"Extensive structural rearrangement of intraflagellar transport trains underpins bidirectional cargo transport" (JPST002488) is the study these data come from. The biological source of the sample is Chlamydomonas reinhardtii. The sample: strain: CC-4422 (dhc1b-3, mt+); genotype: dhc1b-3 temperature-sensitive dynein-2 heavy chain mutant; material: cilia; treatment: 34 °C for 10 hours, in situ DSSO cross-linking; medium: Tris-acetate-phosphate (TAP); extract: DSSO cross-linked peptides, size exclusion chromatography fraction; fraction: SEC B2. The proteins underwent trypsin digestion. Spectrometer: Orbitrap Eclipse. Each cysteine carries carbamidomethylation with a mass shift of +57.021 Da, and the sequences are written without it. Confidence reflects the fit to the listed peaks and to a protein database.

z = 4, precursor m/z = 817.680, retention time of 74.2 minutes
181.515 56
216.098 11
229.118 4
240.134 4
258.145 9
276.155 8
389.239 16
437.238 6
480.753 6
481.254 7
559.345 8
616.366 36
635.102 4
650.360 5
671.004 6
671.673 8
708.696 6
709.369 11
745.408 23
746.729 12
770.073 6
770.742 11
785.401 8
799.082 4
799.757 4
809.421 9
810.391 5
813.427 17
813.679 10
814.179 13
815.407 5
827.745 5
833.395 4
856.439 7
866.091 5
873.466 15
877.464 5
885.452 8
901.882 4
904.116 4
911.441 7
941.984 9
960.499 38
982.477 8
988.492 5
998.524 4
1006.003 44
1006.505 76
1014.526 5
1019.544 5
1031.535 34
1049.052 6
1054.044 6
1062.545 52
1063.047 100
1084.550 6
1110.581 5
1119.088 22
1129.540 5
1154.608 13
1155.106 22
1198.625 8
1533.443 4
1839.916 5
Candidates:
  KELGDLEAEVFVLAHTEELLASQEGGLLEK 99%
Chemical formula: C145H235N35O50; Share of listed intensity explained: 70%; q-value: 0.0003; Organism: Chlamydomonas reinhardtii; Order not shown by the fragments: K1-E2, L3-E7, E9-V10, F11-E18, G26-L27, E29-K30
Identified fragments: b19++ iso1 = 1063.047; b18++ iso1 = 1006.505; b19++ = 1062.545; b18++ = 1006.003; y9 = 960.499; y6 = 616.366; y10 = 1031.535; y7 = 745.408; b20++ = 1119.088; b21++ iso1 = 1155.106; parent-NH3++++ = 813.427; y3 = 389.239; y8 = 873.466; b21++ = 1154.608; int(SQ) = 216.098; parent-NH3++++ iso1 = 813.679; b2 = 258.145; y5 = 559.345; b7 = 785.401; y2 = 276.155; b8 = 856.439; b21+++ = 770.073; y9++ = 480.753; y8++ = 437.238; b19+++ = 708.696; b18+++ = 671.004; b10 = 1084.550; b20-NH3++ = 1110.581; b2-H2O = 240.134; b22+++ = 799.082; int(DL) = 229.118